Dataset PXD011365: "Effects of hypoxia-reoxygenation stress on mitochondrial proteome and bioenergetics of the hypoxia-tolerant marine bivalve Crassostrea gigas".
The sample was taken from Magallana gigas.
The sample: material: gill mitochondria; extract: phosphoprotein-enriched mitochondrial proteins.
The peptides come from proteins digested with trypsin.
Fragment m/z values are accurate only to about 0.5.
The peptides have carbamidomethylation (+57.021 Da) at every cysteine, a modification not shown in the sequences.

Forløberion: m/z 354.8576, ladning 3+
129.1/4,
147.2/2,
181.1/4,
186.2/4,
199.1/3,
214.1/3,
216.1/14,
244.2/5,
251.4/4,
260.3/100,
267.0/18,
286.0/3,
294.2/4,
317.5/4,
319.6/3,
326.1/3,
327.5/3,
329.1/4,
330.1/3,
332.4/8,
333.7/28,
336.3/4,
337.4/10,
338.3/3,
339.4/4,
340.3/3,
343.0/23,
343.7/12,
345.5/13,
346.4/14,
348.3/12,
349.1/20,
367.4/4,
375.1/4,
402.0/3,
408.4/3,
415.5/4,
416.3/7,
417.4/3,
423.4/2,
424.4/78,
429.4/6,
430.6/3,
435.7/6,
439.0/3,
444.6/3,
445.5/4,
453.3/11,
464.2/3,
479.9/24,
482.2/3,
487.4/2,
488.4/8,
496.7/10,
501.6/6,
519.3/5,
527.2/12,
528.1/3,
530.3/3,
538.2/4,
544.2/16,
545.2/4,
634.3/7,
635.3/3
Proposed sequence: SQNVDFKPK
Chance of being right: 99%
Mods: none | Formula: C47H75N13O15 | Mass error: +0.4 ppm | Cleavages seen: 6 of 8 | Observed mass: 1061.551 Da | Stretches of unproven order: S1-Q2, N3-V4
Annotated peaks:
129.1/4 <none>,
147.2/2 <y1>,
181.1/4 <none>,
186.2/4 <none>,
199.1/3 <none>,
214.1/3 <none>,
216.1/14 <b2>,
244.2/5 <y2>,
251.4/4 <none>,
260.3/100 <y4^2+>,
267.0/18 <none>,
286.0/3 <none>,
294.2/4 <none>,
317.5/4 <none>,
319.6/3 <none>,
326.1/3 <none>,
327.5/3 <none>,
329.1/4 <none>,
330.1/3 <none>,
332.4/8 <none>,
333.7/28 <none>,
336.3/4 <none>,
337.4/10 <b6-H2O^2+>,
338.3/3 <none>,
339.4/4 <none>,
340.3/3 <none>,
343.0/23 <none>,
343.7/12 <none>,
345.5/13 <none>,
346.4/14 <b6^2+>,
348.3/12 <none>,
349.1/20 <precursor-H2O^3+>,
367.4/4 <none>,
375.1/4 <none>,
402.0/3 <none>,
408.4/3 <none>,
415.5/4 <none>,
416.3/7 <none>,
417.4/3 <none>,
423.4/2 <none>,
424.4/78 <y7^2+>,
429.4/6 <b4>,
430.6/3 <none>,
435.7/6 <none>,
439.0/3 <none>,
444.6/3 <none>,
445.5/4 <none>,
453.3/11 <none>,
464.2/3 <none>,
479.9/24 <none>,
482.2/3 <none>,
487.4/2 <none>,
488.4/8 <none>,
496.7/10 <none>,
501.6/6 <none>,
519.3/5 <y4>,
527.2/12 <none>,
528.1/3 <none>,
530.3/3 <none>,
538.2/4 <none>,
544.2/16 <b5>,
545.2/4 <b5 13C>,
634.3/7 <y5>,
635.3/3 <y5 13C>